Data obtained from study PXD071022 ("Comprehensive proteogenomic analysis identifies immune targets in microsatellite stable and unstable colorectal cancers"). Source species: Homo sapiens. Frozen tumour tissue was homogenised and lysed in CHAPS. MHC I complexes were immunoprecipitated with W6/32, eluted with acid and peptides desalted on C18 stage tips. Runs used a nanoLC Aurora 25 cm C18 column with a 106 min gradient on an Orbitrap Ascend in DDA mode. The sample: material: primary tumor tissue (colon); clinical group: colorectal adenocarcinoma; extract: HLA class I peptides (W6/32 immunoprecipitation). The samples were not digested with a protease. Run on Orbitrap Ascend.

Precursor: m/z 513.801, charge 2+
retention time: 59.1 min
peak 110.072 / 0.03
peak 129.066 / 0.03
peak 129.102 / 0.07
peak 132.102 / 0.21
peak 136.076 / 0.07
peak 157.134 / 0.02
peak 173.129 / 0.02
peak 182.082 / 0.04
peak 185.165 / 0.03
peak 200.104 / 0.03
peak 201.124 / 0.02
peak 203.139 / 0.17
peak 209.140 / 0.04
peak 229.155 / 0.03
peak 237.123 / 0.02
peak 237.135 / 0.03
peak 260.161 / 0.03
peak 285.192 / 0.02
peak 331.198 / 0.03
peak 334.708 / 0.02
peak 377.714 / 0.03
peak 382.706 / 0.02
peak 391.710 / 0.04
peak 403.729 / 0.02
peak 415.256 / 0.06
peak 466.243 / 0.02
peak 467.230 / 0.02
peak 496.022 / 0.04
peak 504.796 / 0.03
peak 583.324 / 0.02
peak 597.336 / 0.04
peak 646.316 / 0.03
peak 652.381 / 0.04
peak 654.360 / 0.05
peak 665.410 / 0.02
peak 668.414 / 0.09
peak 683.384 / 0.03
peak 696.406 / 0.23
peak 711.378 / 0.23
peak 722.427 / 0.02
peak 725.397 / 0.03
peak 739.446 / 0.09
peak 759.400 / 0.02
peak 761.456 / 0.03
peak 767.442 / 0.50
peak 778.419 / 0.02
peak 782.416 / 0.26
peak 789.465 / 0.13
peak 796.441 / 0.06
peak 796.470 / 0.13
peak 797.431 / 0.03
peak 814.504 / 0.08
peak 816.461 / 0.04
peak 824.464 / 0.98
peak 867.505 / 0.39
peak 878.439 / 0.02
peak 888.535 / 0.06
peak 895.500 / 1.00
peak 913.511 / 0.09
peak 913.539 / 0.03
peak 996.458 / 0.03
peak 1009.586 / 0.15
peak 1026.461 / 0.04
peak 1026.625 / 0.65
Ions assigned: {"y1 +L": 132.102, "y2 +A": 203.139, "y3 +G": 260.161, "y4 +A": 331.198, "y8": 816.461, "y9 +P": 913.511, "b5": 597.336, "b6 +V": 696.406, "b7 +A": 767.442, "b8 +G": 824.464, "b9 +A": 895.500, "b8-18(2+)": 403.729, "a6": 668.414, "a7": 739.446, "a8": 796.470, "a9": 867.505, "p-18(2+)": 504.796, "int. AG": 129.066, "int. TV-28": 173.129, "int. AGA": 200.104, "int. TV": 201.124, "int. PRETV": 583.324, "int. PRETVA": 654.360}
Candidate peptides: {"LPRETVAGAL": "99%"}
Modifications: none | Molecular formula: C45H79N13O14 | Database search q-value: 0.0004 | From protein: CD2 antigen cytoplasmic tail-binding protein 2 (CD2BP2, O95400) | Position in protein: 166-175 | Protein's organism: Homo sapiens | Residues the ladder does not order: R3-T5